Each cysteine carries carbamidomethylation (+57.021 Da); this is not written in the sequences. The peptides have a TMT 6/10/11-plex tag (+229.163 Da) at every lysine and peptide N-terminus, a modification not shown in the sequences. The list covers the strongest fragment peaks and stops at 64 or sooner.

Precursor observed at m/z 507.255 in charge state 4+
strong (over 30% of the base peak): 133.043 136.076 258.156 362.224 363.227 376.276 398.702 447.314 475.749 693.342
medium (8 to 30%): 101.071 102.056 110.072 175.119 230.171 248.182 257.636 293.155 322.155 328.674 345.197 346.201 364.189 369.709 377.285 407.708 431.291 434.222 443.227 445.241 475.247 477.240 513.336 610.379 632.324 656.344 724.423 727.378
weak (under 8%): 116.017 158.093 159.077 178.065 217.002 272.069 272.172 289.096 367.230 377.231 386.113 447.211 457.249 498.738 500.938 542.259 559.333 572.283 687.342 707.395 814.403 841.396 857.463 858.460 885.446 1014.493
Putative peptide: HM[Oxidation]AAASAECQNYAK
Confidence: confident
Theoretical neutral mass: 2024.9814 Da; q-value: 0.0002; Protein match: Ribosome-binding protein 1 (Rrbp1, F1M853); Location: 1255-1268; Species: Rattus norvegicus
What each peak is: 376.276: y1 | 447.314: y2 | 610.379: y3 | 724.423: y4 | 367.230: b1 | 257.636: b2(2+) | 293.155: b3(2+) | 656.344: b4 | 328.674: b4(2+) | 727.378: b5 | 364.189: b5(2+) | 814.403: b6 | 407.708: b6(2+) | 885.446: b7 | 443.227: b7(2+) | 1014.493: b8 | 707.395: y4-17 | 398.702: b6-18(2+) | 434.222: b7-18(2+) | 159.077: int. AS | 289.096: int. CQ | 101.071: immonium Q | 102.056: immonium E | 110.072: immonium H | 133.043: immonium C(cam) | 136.076: immonium Y | 230.171: tag ion

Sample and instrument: organism=Rattus norvegicus. The sample: material: adenohypophysis; multiplexed conditions: negative control and GnRH (gonadorelin) treated. The enzyme used for digestion was trypsin. Fragmentation: HCD; instrument: Q Exactive HF.